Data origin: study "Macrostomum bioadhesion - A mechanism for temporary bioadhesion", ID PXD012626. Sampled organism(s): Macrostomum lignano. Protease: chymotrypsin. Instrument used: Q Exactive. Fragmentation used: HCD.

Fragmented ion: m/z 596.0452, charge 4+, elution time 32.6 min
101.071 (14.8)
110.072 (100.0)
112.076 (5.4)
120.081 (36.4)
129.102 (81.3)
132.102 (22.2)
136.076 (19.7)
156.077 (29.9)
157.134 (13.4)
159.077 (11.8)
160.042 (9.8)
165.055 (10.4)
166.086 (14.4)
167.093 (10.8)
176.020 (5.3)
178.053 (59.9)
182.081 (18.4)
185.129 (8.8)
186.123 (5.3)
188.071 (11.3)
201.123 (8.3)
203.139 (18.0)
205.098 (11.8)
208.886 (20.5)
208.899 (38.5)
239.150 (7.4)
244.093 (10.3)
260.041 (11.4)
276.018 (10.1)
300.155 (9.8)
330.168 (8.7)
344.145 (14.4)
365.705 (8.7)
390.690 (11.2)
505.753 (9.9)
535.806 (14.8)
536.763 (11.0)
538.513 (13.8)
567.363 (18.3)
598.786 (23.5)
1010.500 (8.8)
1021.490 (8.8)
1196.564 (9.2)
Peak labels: 110.072 -> imm H, 120.081 -> b2-H2O^2+, 598.786 -> y11^2+, 132.102 -> y1, 203.139 -> y2, 101.071 -> imm Q, 536.763 -> b9^2+, 505.753 -> y9^2+, 300.155 -> int(DAI), 1196.564 -> y11, 1021.490 -> b18^2+, 185.129 -> y2-H2O, 1010.500 -> y9, 330.168 -> b5^2+, 239.150 -> b2-H2O
Candidates: {"KQC(cam)KNVQDAIADAEQRGEHAL": "highly likely"}
PTMs: carbamidomethylation on C3 | Molecular formula: C97H161N33O35S | Theoretical neutral mass: 2380.1554 Da | Precursor error: -1.5 ppm | Bonds covered: 7 of 20 | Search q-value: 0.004 | From protein: Keratin, type II cytoskeletal 2 epidermal (KRT2, P35908) | Position in protein: 415-435 | Specificity: one end was not made by the enzyme | Order taken from the database: K1-N5, V6-A9, A11-D12, A13-E18